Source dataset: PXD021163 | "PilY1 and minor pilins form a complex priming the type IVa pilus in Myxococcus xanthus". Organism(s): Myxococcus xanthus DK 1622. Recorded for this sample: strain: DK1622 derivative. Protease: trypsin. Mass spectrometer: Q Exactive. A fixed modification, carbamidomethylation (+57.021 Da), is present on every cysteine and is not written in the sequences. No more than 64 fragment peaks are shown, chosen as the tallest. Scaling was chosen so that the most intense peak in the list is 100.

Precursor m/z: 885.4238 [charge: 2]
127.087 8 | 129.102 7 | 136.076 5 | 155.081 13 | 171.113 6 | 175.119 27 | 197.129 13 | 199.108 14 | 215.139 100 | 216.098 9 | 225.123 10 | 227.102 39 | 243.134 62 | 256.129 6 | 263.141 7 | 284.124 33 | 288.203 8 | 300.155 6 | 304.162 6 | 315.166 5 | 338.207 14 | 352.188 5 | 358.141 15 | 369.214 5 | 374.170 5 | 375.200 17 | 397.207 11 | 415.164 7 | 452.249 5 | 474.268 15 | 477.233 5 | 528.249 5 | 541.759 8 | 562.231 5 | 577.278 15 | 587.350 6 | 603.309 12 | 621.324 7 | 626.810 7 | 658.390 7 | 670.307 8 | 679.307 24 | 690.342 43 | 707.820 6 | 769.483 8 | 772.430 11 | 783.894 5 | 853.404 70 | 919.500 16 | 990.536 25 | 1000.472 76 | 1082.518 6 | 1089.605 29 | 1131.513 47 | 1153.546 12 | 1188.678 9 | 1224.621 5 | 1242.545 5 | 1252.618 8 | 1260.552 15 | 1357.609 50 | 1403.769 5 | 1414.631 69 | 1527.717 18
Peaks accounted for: 127.087 = int(GP-CO); 136.076 = immonium Y; 155.081 = int(GP); 171.113 = int(LG); 175.119 = y1; 199.108 = int(PE-CO); 215.139 = a2; 225.123 = b2-H2O; 227.102 = int(PE); 243.134 = b2; 284.124 = int(GPE); 300.155 = int(EVA); 304.162 = y2; 338.207 = b3-H2O; 358.141 = int(PEM); 375.200 = y3; 397.207 = int(LGPE); 415.164 = int(GPEM); 474.268 = y4; 603.309 = y5; 621.324 = b6-H2O; 670.307 = y11-H2O++; 679.307 = y11++; 690.342 = y6; 707.820 = y12++; 853.404 = y7; 1000.472 = y8; 1131.513 = y9; 1242.545 = y10-H2O; 1260.552 = y10; 1357.609 = y11; 1414.631 = y12; 1527.717 = y13
Hits:
#1 EILGPEMFYSEVAER (0.99)
Monoisotopic mass: 1768.8342 Da
Error: -0.6 ppm
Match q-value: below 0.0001
Precursor neutral mass: 1768.833 Da